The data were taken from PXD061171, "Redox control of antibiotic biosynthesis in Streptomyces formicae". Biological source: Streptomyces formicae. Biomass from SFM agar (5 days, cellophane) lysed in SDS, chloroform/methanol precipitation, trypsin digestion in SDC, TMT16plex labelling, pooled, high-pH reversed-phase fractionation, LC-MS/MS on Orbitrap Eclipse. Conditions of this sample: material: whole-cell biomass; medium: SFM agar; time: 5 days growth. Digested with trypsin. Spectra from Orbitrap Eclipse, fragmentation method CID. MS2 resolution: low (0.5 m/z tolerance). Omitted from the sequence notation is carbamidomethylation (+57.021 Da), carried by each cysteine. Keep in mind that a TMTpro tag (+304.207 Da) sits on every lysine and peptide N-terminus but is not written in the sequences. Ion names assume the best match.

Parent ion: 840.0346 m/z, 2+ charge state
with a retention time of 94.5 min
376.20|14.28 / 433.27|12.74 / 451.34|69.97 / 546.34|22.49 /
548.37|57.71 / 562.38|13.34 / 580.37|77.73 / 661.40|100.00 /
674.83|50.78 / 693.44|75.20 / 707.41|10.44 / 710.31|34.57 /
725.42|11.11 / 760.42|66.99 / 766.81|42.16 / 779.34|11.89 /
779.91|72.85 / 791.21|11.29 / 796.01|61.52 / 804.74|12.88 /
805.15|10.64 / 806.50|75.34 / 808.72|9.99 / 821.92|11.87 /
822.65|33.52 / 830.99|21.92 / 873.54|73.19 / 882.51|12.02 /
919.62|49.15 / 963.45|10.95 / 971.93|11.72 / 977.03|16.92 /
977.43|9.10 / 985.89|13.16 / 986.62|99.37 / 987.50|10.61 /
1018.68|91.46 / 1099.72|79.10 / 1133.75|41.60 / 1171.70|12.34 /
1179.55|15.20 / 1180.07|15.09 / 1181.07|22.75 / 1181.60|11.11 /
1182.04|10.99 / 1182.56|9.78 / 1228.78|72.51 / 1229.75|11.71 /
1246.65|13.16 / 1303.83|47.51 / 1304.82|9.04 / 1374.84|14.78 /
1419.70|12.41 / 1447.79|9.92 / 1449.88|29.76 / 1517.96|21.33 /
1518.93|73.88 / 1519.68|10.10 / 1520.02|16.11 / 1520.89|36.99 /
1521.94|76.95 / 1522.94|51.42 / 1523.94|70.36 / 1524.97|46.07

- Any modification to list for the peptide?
  No, nothing to report.

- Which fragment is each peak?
  y1 at 451.34, y2 at 580.37, y3 at 693.44, y4 at 806.50, y5 at 919.62, y6 at 1018.68, y7 at 1133.75, y9 at 1303.83, b1 at 376.20, b2 at 433.27, b3 at 546.34, b4 at 661.40, b5 at 760.42, b6 at 873.54, b7 at 986.62, b8 at 1099.72, b9 at 1228.78, y2-H2O at 562.38, parent-H2O^2 at 830.99, b7 iso1 at 987.50, y9 iso1 at 1304.82

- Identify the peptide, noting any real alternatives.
  AGLDVLLLEK
Estimated confidence: 99%

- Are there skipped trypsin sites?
  No missed cleavages.

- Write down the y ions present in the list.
  y1, y2, y3, y4, y5, y6, y7 and y9.

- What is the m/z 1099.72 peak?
  m/z 1099.72 is identified as b8, representing the first 8 residues (AGLDVLLL), charge 1+.

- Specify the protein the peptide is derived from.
  Geranylgeranyl diphosphate reductase (KY5_4703, A0A291QDE6), residues 31 to 40 (not unique: other genes encoding it, 1).